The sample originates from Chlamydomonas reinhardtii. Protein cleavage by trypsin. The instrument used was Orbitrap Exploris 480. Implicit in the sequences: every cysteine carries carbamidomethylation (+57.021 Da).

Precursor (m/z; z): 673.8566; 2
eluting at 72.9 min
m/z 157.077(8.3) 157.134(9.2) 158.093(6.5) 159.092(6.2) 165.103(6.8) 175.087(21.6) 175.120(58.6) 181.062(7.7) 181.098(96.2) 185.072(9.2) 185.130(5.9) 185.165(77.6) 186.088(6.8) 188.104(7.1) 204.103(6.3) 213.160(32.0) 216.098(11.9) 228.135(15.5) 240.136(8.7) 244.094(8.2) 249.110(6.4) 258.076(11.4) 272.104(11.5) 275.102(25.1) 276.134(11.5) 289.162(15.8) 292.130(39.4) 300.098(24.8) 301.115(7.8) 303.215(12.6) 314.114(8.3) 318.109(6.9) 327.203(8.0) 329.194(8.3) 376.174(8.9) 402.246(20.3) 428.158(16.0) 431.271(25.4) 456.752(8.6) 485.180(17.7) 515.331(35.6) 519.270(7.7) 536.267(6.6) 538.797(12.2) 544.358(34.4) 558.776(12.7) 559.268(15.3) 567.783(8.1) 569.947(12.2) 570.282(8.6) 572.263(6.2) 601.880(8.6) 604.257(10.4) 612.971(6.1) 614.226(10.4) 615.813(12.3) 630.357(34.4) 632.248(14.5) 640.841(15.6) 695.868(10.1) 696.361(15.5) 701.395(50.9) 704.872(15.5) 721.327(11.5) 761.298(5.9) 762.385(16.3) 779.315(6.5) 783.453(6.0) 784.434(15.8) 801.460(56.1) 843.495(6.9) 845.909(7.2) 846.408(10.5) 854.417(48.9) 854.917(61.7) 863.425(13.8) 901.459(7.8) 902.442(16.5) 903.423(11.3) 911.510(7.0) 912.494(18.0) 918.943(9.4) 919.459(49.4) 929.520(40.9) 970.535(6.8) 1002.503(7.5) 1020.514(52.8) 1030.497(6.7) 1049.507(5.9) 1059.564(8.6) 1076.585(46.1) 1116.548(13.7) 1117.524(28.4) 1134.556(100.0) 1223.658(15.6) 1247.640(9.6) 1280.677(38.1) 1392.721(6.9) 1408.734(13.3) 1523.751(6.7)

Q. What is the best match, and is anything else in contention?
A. VLNTW[Dioxidation]ADIINR
Confidence: very likely

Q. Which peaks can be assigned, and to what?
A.
158.093: y1-NH3
159.092: Imm-W
175.120: y1
185.165: a2
213.160: b2
289.162: y2
327.203: b3
402.246: y3
515.331: y4
558.776: y9-H2O++
559.268: y9-NH3++
567.783: y9++
615.813: y10-NH3++
630.357: y5
701.395: y6
901.459: y7-H2O
902.442: y7-NH3
919.459: y7
1002.503: y8-H2O
1020.514: y8
1116.548: y9-H2O
1117.524: y9-NH3
1134.556: y9
1247.640: y10